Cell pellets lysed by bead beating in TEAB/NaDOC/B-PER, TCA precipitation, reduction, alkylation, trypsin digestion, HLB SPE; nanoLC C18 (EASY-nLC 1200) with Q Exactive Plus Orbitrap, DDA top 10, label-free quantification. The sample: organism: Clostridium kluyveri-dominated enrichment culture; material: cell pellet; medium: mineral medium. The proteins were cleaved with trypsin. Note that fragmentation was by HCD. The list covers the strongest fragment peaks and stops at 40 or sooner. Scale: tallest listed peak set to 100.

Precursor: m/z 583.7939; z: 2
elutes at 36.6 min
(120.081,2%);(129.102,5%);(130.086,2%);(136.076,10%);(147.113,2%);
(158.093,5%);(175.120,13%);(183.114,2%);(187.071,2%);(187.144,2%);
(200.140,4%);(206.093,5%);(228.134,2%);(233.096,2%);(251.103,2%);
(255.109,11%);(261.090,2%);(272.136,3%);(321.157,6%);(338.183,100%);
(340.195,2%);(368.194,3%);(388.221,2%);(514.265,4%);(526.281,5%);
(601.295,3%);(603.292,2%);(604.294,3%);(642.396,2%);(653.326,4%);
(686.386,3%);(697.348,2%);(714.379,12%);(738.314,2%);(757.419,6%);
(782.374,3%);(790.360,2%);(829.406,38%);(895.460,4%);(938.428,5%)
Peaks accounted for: {"338.183": "y2", "829.406": "b7", "175.120": "y1", "714.379": "b6", "255.109": "b2-NH3", "136.076": "Y immonium", "321.157": "y2-NH3", "526.281": "y8^2", "158.093": "y1-NH3", "514.265": "b4", "895.460": "y7", "653.326": "y5", "272.136": "b2", "368.194": "b3-NH3", "686.386": "a6", "601.295": "b5", "782.374": "y6", "697.348": "b6-NH3"}
Interpretation: DRIESIDYR, 99%
Calculated mass: 1165.5728 Da; Explained intensity: 80%; Bond coverage: 8 of 8; Observed mass: 1165.573 Da; Order taken from the database: none